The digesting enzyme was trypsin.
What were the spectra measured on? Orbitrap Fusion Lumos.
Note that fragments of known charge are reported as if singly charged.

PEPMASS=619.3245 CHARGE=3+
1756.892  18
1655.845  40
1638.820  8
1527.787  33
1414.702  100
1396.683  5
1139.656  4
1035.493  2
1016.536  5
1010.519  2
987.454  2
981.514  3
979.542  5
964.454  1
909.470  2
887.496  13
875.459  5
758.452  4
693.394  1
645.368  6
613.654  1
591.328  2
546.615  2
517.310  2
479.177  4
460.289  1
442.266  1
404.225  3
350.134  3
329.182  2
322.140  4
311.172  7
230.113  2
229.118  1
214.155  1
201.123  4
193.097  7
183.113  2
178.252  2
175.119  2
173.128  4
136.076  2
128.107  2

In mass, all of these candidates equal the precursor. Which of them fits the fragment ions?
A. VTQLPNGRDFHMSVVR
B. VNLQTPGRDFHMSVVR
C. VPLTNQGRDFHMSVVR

A = VTQLPNGRDFHMSVVR.

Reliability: almost certain
Assigned peaks: 173.128 a2; 175.119 y1; 183.113 b2-H2O; 201.123 b2; 230.113 int TQ; 311.172 b3-H2O; 329.182 b3; 442.266 b4; 460.289 y4; 591.328 y5; 613.654 p-NH3^3; 875.459 y7; 981.514 b9; 1396.683 b12; 1414.702 y12; 1527.787 y13; 1638.820 y14-NH3; 1655.845 y14; 1756.892 y15